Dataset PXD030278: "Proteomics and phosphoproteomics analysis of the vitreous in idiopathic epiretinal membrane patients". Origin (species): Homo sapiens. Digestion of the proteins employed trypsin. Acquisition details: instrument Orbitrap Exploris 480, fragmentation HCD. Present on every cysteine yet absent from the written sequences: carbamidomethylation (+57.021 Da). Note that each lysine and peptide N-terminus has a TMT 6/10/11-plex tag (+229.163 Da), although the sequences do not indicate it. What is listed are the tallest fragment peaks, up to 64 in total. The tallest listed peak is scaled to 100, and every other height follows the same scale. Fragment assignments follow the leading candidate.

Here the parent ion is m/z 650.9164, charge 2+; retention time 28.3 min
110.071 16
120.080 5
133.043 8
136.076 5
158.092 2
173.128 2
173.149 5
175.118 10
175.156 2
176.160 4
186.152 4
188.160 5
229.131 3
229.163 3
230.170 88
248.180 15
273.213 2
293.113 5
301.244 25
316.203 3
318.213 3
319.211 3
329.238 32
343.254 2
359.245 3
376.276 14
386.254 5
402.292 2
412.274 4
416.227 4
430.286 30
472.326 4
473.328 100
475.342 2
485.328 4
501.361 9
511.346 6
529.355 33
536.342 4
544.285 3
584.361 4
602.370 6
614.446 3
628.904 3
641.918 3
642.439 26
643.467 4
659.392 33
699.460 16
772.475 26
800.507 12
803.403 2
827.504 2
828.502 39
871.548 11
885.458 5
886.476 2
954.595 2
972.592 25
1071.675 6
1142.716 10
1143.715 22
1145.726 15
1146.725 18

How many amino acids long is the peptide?
8 residues in total.

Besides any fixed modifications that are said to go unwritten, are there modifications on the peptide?
Yes, record deamidation on Q6.

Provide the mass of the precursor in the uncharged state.
A neutral mass of 1299.818 Da follows from (m/z − 1.00728) × 2.

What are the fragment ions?
376.276: y1 +K, 473.328: y2 +P, 602.370: y3 +Q[+0.9840], 659.392: y4 +G, 772.475: y5 +L, 871.548: y6 +V, 972.592: y7 +T, 329.238: b1 +V, 430.286: b2 +T, 529.355: b3 +V, 642.439: b4 +L, 699.460: b5 +G, 828.502: b6 +Q[+0.9840], 584.361: y3-H2O, 412.274: b2-H2O, 511.346: b3-H2O, 301.244: a1, 402.292: a2, 501.361: a3, 614.446: a4, 800.507: a6, 230.170: whole tag

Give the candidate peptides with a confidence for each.
VTVLGQ[+0.9840]PK
Reliability: 0.99

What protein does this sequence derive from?
Immunoglobulin lambda-1 light chain (P0DOX8), residues 107 to 114 (not unique: other genes encoding it, 1).

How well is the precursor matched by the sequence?
Computed m/z 650.9157, giving +1.1 ppm error.